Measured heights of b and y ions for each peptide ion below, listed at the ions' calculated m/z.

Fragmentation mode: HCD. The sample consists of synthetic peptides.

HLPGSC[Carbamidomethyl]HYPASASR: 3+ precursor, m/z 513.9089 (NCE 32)
645.288 (100) [y(12)++],
588.310 (93) [y(6)],
251.150 (67) [b(2)],
395.177 (29) [b(7)++],
751.373 (17) [y(7)],
294.659 (12) [y(6)++],
652.287 (11) [b(6)],
888.432 (11) [y(8)],
175.119 (10) [y(1)],
476.708 (9) [b(8)++],
789.346 (9) [b(7)],
491.257 (6) [y(5)],
596.762 (6) [y(11)++],
568.251 (6) [y(10)++],
701.830 (5) [y(13)++],
420.220 (4) [y(4)],
444.720 (4) [y(8)++],
376.190 (3) [y(7)++],
525.235 (2) [b(9)++],
333.188 (1) [y(3)]

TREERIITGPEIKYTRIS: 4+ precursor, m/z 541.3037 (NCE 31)
641.841 (100) [b(11)++],
639.346 (52) [y(5)],
698.383 (28) [b(12)++],
528.793 (19) [b(9)++],
440.766 (19) [y(7)++],
384.224 (12) [y(6)++],
767.441 (11) [y(6)],
476.283 (11) [y(4)],
762.431 (5) [b(13)++],
592.672 (5) [y(15)+++],
387.199 (4) [b(3)],
632.848 (3) [y(11)++],
577.320 (3) [b(10)++],
106.050 (3) [y(1)],
562.977 (2) [b(14)+++],
336.675 (2) [b(5)++],
320.177 (2) [y(5)++],
375.235 (2) [y(3)],
880.525 (2) [y(7)],
635.686 (2) [y(16)+++],
549.658 (1) [y(14)+++],
219.134 (1) [y(2)],
500.283 (1) [b(8)++],
745.932 (1) [y(13)++],
648.694 (1) [b(16)+++],
422.235 (1) [y(11)+++],
686.388 (1) [b(17)+++],
505.287 (1) [y(8)++],
428.230 (1) [b(11)+++],
508.623 (1) [b(13)+++],
258.156 (1) [b(2)],
393.217 (1) [b(6)++]

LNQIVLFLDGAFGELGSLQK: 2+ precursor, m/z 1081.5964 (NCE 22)
1221.611 (100) [y(12)],
1334.695 (83) [y(13)],
1481.763 (64) [y(14)],
828.498 (50) [b(7)],
568.345 (50) [b(5)],
1594.848 (48) [y(15)],
941.582 (44) [b(8)],
681.429 (37) [b(6)],
1049.563 (34) [y(10)],
469.277 (30) [b(4)],
356.193 (29) [b(3)],
1106.584 (27) [y(11)],
532.309 (25) [y(5)],
978.525 (24) [y(9)],
147.113 (10) [y(1)],
831.457 (8) [y(8)],
275.171 (7) [y(2)]

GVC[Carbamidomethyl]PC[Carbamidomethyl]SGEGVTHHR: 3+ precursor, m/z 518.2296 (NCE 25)
618.781 (100) [y(11)++],
698.796 (39) [y(12)++],
317.128 (16) [b(3)],
157.097 (6) [b(2)],
570.254 (4) [y(10)++],
490.239 (2) [y(9)++],
689.785 (2) [b(13)++],
550.284 (2) [y(4)],
979.470 (2) [y(9)],
446.723 (2) [y(8)++],
312.178 (2) [y(2)],
175.119 (1) [y(1)],
706.374 (1) [y(6)],
449.237 (1) [y(3)],
353.691 (1) [y(6)++],
325.180 (1) [y(5)++]

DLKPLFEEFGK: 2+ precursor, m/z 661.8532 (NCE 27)
966.493 (100) [y(8)],
547.798 (44) [y(9)++],
604.340 (18) [y(10)++],
483.750 (9) [y(8)++],
351.203 (7) [y(3)],
204.134 (6) [y(2)],
357.213 (5) [b(3)],
756.356 (5) [y(6)],
229.118 (4) [b(2)],
480.245 (4) [y(4)],
609.288 (3) [y(5)],
1094.588 (3) [y(9)],
869.440 (3) [y(7)],
147.113 (2) [y(1)],
972.504 (2) [b(8)],
567.350 (2) [b(5)],
454.266 (1) [b(4)],
843.461 (1) [b(7)],
1119.572 (1) [b(9)],
714.419 (1) [b(6)],
1176.594 (1) [b(10)],
486.755 (1) [b(8)++],
422.234 (1) [b(7)++]

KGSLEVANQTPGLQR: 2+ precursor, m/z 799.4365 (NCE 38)
799.431 (100) [b(8)],
799.442 (100) [y(7)],
984.522 (99) [y(9)],
570.336 (82) [y(5)],
1083.591 (60) [y(10)],
913.485 (56) [y(8)],
1212.633 (43) [y(11)],
175.119 (40) [y(1)],
671.383 (30) [y(6)],
515.282 (24) [b(5)],
1469.771 (18) [y(14)],
273.156 (15) [b(3)],
186.124 (14) [b(2)],
614.351 (14) [b(6)],
386.240 (12) [b(4)],
1325.717 (11) [y(12)],
685.388 (10) [b(7)],
1412.749 (9) [y(13)],
303.178 (9) [y(2)],
473.283 (9) [y(4)]

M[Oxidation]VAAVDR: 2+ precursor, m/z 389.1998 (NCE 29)
531.289 (100) [y(5)],
389.214 (44) [y(3)],
175.119 (39) [y(1)],
460.251 (29) [y(4)],
630.357 (12) [y(6)],
290.146 (9) [y(2)],
247.111 (9) [b(2)],
318.148 (9) [b(3)]

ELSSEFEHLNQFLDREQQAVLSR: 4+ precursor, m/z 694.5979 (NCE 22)
845.086 (100) [y(21)+++],
744.050 (58) [y(18)+++],
657.860 (48) [y(11)++],
731.394 (37) [y(12)++],
695.027 (34) [y(17)+++],
816.075 (32) [y(20)+++],
787.065 (26) [y(19)+++],
601.318 (22) [y(10)++],
243.134 (21) [b(2)],
795.423 (12) [y(13)++],
474.303 (12) [y(4)],
375.235 (11) [y(3)],
545.341 (11) [y(5)],
652.013 (10) [y(16)+++],
852.445 (5) [y(14)++],
606.327 (4) [y(15)+++],
568.632 (4) [y(14)+++],
673.399 (4) [y(6)],
487.932 (4) [y(12)+++],
530.618 (3) [y(13)+++],
330.166 (3) [b(3)],
262.151 (3) [y(2)],
882.781 (2) [y(22)+++],
1086.601 (2) [y(9)],
593.772 (2) [b(10)++],
237.655 (2) [y(4)++],
543.804 (2) [y(9)++],
438.909 (2) [y(11)+++],
337.203 (1) [y(6)++],
658.978 (1) [b(16)+++],
273.174 (1) [y(5)++],
175.119 (1) [y(1)],
546.241 (1) [b(5)],
536.751 (1) [b(9)++]

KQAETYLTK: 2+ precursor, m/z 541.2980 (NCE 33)
248.160 (100) [y(2)],
825.435 (96) [y(7)],
147.113 (54) [y(1)],
953.494 (51) [y(8)],
361.245 (36) [y(3)],
721.352 (31) [b(6)],
625.356 (28) [y(5)],
524.308 (22) [y(4)],
834.436 (20) [b(7)],
468.245 (20) [b(8)++],
754.398 (19) [y(6)],
935.483 (19) [b(8)],
257.161 (18) [b(2)],
558.288 (11) [b(5)],
328.198 (7) [b(3)],
457.241 (7) [b(4)],
413.221 (1) [y(7)++],
477.251 (1) [y(8)++],
313.181 (1) [y(5)++]

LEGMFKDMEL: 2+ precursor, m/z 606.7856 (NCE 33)
243.134 (100) [b(2)],
970.437 (53) [y(8)],
300.155 (44) [b(3)],
132.102 (37) [y(1)],
635.307 (36) [y(5)],
782.375 (36) [y(6)],
952.427 (22) [b(8)],
1081.469 (21) [b(9)],
1099.480 (17) [y(9)],
913.416 (6) [y(7)],
431.196 (4) [b(4)],
392.185 (4) [y(3)],
706.359 (3) [b(6)],
261.145 (2) [y(2)],
578.264 (2) [b(5)],
411.197 (2) [b(7)++]

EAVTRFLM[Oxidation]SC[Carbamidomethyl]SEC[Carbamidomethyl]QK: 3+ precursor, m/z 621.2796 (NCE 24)
781.842 (100) [y(12)++],
651.277 (100) [y(5)],
898.339 (97) [y(7)],
831.376 (78) [y(13)++],
1045.375 (30) [y(8)],
811.307 (30) [y(6)],
731.318 (29) [y(11)++],
523.191 (26) [y(8)++],
201.087 (25) [b(2)],
435.202 (20) [y(3)],
449.673 (16) [y(7)++],
147.113 (13) [y(1)],
866.894 (12) [y(14)++],
406.157 (11) [y(6)++],
653.267 (9) [y(10)++],
579.733 (8) [y(9)++],
704.373 (6) [b(6)],
300.155 (6) [b(3)],
326.142 (6) [y(5)++],
275.171 (6) [y(2)],
817.457 (5) [b(7)],
526.266 (4) [b(9)++],
482.750 (4) [b(8)++],
964.492 (3) [b(8)]

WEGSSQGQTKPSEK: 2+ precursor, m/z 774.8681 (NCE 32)
460.240 (100) [y(4)],
1233.607 (62) [y(12)],
617.307 (59) [y(12)++],
874.463 (37) [y(8)],
316.129 (35) [b(2)],
1089.553 (30) [y(10)],
681.828 (21) [y(13)++],
689.383 (17) [y(6)],
588.335 (17) [y(5)],
147.113 (12) [y(1)],
1002.521 (12) [y(9)],
1362.650 (11) [y(13)],
373.151 (9) [b(3)],
1176.585 (8) [y(11)],
363.187 (8) [y(3)],
545.280 (7) [y(10)++],
460.183 (5) [b(4)]